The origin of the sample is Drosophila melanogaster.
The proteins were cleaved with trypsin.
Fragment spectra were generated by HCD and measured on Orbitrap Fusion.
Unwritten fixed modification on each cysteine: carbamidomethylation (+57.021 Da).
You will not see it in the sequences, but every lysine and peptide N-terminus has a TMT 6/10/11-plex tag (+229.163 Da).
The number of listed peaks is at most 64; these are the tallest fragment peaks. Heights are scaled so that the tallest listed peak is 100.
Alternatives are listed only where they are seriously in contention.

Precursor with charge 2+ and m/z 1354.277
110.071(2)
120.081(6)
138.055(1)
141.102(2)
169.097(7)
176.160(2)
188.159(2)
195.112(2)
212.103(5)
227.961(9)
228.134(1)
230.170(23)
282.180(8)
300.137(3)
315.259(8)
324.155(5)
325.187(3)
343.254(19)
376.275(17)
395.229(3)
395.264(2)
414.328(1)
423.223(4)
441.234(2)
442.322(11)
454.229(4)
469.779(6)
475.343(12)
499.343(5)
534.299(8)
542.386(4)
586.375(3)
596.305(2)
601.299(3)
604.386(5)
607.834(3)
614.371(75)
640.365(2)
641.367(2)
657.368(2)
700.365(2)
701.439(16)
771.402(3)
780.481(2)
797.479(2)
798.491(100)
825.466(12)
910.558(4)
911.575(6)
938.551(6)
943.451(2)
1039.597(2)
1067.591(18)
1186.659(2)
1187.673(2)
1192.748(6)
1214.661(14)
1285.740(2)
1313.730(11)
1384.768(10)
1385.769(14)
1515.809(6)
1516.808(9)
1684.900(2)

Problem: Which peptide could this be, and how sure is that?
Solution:
1) LVGDPNLEFVAMPALLPPEVK	confident

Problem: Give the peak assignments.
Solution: immonium F 120.081 | PA-CO internal 141.102 | PA internal 169.097 | PP internal 195.112 | PN internal 212.103 | NL internal 228.134 | intact tag 230.170 | PAL internal 282.180 | AMP internal 300.137 | a1 315.259 | PPE internal 324.155 | PNL internal 325.187 | b1 343.254 | y1 376.275 | PALL internal 395.264 | a2 414.328 | PPEV internal 423.223 | b2 442.322 | PNLE internal 454.229 | y2 475.343 | b3 499.343 | y3-H2O 586.375 | PNLEF internal 601.299 | y3 604.386 | b4 614.371 | PNLEFV internal 700.365 | y4 701.439 | y5-H2O 780.481 | y5 798.491 | b6 825.466 | a7 910.558 | y6 911.575 | b7 938.551 | a8 1039.597 | b8 1067.591 | a9 1186.659 | a9 isotope 1187.673 | y9 1192.748 | b9 1214.661 | a10 1285.740 | b10 1313.730 | b11 1384.768 | b11 isotope 1385.769 | b12 1515.809 | b12 isotope 1516.808

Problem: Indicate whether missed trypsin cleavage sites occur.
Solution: Zero.

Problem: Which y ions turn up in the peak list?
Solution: y1, y2, y3, y4, y5, y6 and y9.

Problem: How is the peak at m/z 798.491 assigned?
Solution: It is y5 at m/z 798.491: the last 5 residues (PPEVK), charge 1+.